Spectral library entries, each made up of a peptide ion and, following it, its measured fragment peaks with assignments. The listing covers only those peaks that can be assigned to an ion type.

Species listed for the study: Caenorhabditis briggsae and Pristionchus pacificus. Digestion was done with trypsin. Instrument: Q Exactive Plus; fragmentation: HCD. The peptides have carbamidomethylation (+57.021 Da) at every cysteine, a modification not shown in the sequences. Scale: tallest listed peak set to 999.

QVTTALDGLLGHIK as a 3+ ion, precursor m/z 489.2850
110.072 / 136 Imm-H
129.103 / 149 y1-H2O
130.086 / 259 y1-NH3
147.113 / 277 y1
173.092 / 180 internal-TA
175.107 / 188 internal-TT-CO
183.113 / 637 internal-VT-H2O
185.092 / 154 internal-TT-H2O
195.088 / 144 internal-GH
200.139 / 570 a2
201.124 / 129 internal-VT
203.103 / 190 internal-TT
229.117 / 163 internal-LD
260.197 / 151 y2
284.186 / 208 y5(2+)
308.172 / 289 internal-LGH
312.155 / 140 b3-NH3
369.241 / 124 y7(2+)
454.278 / 806 y4
501.266 / 133 b5
518.812 / 247 y10(2+)
567.362 / 999 y5
569.334 / 142 y11(2+)
596.340 / 140 b6-H2O
737.467 / 502 y7
768.389 / 271 b8-H2O
852.493 / 715 y8
965.580 / 176 y9
1036.619 / 140 y10
Assignment confidence: confident

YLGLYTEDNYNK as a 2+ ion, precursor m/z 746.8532
129.102 / 169 y1-H2O
130.086 / 50 y1-NH3
136.076 / 903 Imm-Y
147.113 / 112 y1
249.160 / 999 a2
261.155 / 76 y2
277.155 / 382 b2
284.197 / 51 internal-LGL
334.176 / 648 b3
419.265 / 186 a4
447.259 / 97 b4
538.264 / 82 y4
653.291 / 88 y5
737.849 / 88 prec-H2O(2+)
782.329 / 138 y6
883.381 / 374 y7
1046.443 / 608 y8
1159.513 / 96 y9
1216.549 / 691 y10
Assignment confidence: confident

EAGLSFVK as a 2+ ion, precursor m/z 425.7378
72.082 / 158 Imm-V
84.045 / 75 Imm-E-H2O
84.081 / 68 Imm-K-NH3
86.097 / 999 Imm-L/I
102.055 / 129 a1
120.081 / 70 Imm-F
129.103 / 98 y1-H2O
130.087 / 128 y1-NH3
143.118 / 404 internal-GL-CO
147.113 / 331 y1
171.113 / 128 internal-GL
173.092 / 150 a2
183.077 / 236 b2-H2O
201.086 / 36 b2
235.108 / 65 internal-SF
246.181 / 130 y2
297.187 / 26 y5(2+)
316.692 / 50 y6-H2O(2+)
353.181 / 41 b4-H2O
393.249 / 77 y3
440.214 / 42 b5-H2O
480.282 / 525 y4
593.364 / 44 y5
650.388 / 217 y6
721.426 / 29 y7
Assignment confidence: confident